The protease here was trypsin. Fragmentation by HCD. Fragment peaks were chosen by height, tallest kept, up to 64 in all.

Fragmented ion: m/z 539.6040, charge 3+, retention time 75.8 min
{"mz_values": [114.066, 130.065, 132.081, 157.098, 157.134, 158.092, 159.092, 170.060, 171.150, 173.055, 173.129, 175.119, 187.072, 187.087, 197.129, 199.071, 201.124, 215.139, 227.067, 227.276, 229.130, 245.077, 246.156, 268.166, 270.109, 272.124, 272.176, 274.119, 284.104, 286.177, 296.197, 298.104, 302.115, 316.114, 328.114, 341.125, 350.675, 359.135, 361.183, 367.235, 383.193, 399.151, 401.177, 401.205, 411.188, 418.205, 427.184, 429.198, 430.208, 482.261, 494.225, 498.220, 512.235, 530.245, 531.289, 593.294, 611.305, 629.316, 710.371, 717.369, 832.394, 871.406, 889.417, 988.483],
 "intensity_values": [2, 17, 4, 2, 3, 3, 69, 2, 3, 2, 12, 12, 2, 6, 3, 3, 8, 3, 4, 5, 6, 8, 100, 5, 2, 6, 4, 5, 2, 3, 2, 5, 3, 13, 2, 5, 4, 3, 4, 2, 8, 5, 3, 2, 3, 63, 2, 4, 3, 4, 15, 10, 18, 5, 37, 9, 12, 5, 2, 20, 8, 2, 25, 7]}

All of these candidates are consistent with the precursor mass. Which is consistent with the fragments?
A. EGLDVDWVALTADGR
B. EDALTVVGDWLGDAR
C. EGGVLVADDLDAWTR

B; EDALTVVGDWLGDAR. Matches (b and y ions) = 3 for A, 14 for B and 2 for C.

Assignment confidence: confident
Fragment assignments: [(175.119, "y(1) +R"), (246.156, "y(2) +A"), (361.183, "y(3) +D"), (418.205, "y(4) +G"), (531.289, "y(5) +L"), (717.369, "y(6) +W"), (832.394, "y(7) +D"), (889.417, "y(8) +G"), (988.483, "y(9) +V"), (245.077, "b(2) +ED"), (316.114, "b(3) +A"), (429.198, "b(4) +L"), (530.245, "b(5) +T"), (629.316, "b(6) +V"), (158.092, "y(1)-17"), (229.130, "y(2)-17"), (401.177, "y(4)-17"), (350.675, "y(6)-17^2+"), (871.406, "y(8)-18"), (227.067, "b(2)-18"), (298.104, "b(3)-18"), (411.188, "b(4)-18"), (512.235, "b(5)-18"), (611.305, "b(6)-18"), (710.371, "b(7)-18"), (401.205, "a(4)"), (157.098, "int VG"), (173.055, "int GD"), (173.129, "int TV-28"), (187.072, "int DA"), (197.129, "int LT-18"), (201.124, "int TV"), (215.139, "int LT"), (268.166, "int ALT-18"), (272.124, "int VGD"), (274.119, "int DW-28"), (286.177, "int ALT"), (302.115, "int DW"), (359.135, "int GDW"), (159.092, "immonium W")]